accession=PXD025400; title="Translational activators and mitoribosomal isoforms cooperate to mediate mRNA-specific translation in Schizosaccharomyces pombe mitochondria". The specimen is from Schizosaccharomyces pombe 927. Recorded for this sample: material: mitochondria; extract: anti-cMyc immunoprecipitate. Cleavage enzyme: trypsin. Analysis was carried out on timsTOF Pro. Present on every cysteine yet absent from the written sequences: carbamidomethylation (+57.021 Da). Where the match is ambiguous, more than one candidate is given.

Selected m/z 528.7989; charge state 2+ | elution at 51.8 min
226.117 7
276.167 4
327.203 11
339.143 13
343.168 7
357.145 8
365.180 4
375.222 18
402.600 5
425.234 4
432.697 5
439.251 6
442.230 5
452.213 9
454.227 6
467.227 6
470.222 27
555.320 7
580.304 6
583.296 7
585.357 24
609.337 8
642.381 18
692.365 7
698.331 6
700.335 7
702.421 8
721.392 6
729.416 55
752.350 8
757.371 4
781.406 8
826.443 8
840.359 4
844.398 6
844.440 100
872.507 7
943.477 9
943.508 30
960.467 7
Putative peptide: IVDSGPILDK, 99%
PTMs: none; Elemental formula: C47H81N11O16; Monoisotopic mass: 1055.5863 Da; Precursor mass error: -2.9 ppm; Share of listed intensity explained: 52%; Cleavages seen: 6 of 9; Source protein: MICOS complex subunit mic60 (mic60, O59725); Residues: 420-429; Species: Schizosaccharomyces pombe; Residues the ladder does not order: P6-I7, L8-K10
Annotated peaks: 844.44 (y8); 729.42 (y7); 943.51 (y9); 585.36 (y5); 375.22 (y3); 642.38 (y6); 454.23 (b5-H2O); 439.25 (int. PILD)